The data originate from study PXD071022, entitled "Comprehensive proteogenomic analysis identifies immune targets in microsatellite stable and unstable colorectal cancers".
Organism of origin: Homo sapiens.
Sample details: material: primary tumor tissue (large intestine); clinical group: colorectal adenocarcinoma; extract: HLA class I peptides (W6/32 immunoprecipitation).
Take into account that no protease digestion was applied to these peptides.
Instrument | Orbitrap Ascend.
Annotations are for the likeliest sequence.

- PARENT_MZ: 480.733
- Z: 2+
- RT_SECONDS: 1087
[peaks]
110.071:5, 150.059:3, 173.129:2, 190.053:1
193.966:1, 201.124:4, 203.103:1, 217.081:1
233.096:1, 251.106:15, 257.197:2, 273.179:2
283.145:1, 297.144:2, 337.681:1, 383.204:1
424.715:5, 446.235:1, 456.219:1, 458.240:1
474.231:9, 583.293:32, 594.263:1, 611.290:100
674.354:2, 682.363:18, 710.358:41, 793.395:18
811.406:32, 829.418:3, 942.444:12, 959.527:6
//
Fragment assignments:
m/z 150.059: y1
m/z 251.106: y2
m/z 474.231: b4
m/z 611.290: b5
m/z 710.358: b6
m/z 811.406: b7
m/z 233.096: y2-H2O
m/z 456.219: b4-H2O
m/z 594.263: b5-NH3
m/z 297.144: b5-H2O(2+)
m/z 793.395: b7-H2O
m/z 446.235: a4
m/z 583.293: a5
m/z 682.363: a6
m/z 173.129: internal VT-CO
m/z 201.124: internal VT
m/z 110.071: immonium H
Sequences that fit:
1. RETSHVTM (99%)
Modifications: none
Elemental formula: C38H65N13O14S
Cleavages seen: 4 of 7
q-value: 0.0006
Protein: E3 ubiquitin-protein transferase MAEA (MAEA, Q7L5Y9)
Species: Homo sapiens